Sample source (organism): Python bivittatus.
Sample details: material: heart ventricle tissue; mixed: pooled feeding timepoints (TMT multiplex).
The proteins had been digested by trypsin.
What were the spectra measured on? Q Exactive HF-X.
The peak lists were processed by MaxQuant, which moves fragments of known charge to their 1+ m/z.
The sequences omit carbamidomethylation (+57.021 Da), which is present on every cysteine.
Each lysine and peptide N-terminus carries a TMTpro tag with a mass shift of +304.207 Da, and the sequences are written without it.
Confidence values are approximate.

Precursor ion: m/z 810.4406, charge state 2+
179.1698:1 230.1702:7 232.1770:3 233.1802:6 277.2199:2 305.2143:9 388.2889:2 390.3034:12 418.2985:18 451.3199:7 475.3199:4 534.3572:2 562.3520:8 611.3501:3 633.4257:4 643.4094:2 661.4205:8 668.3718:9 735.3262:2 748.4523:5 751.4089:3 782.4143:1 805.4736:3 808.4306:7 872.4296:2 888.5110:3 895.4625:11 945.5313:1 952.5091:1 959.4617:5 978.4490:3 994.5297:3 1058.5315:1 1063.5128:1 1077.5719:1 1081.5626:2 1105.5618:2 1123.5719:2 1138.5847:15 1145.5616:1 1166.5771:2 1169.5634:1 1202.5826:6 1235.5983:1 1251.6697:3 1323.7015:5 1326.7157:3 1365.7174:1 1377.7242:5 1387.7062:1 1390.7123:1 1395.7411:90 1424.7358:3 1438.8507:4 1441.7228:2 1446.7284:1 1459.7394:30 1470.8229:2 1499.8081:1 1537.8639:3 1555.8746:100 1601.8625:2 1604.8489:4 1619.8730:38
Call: IGSVSGM(+15.99)GCK
Conf.: firm, 99%
Error: -0.1 ppm
Intensity explained: 40%
Bond coverage: 9 of 9
Source protein: Natriuretic peptides A-like (LOC103051068, A0A9F2N4Z1)
Residues: 119-128
Species: Python bivittatus
Identified fragments:
- 1619.8730: precursor
- 418.2985: b(1)
- 1138.5847: y(9)-CH4SO
- 390.3034: a(1)
- 895.4625: y(6)-CH4SO
- 668.3718: y(3)
- 305.2143: whole tag
- 562.3520: b(3)
- 661.4205: b(4)
- 451.3199: y(1)
- 808.4306: y(5)-CH4SO
- 1202.5826: y(9)
- 748.4523: b(5)
- 959.4617: y(6)
- 475.3199: b(2)
- 633.4257: a(4)
- 751.4089: y(4)-CH4SO
- 888.5110: b(7)-CH4SO
- 611.3501: y(2)
- 805.4736: b(6)
- 994.5297: y(7)-CH4SO
- 534.3572: a(3)
- 1081.5626: y(8)-CH4SO
- 872.4296: y(5)
- 1105.5618: b(9)-CH4SO
- 643.4094: b(4)-H2O
- 945.5313: b(8)-CH4SO
- 952.5091: b(7)
- 1058.5315: y(7)
- 1145.5616: y(8)
- 1169.5634: b(9)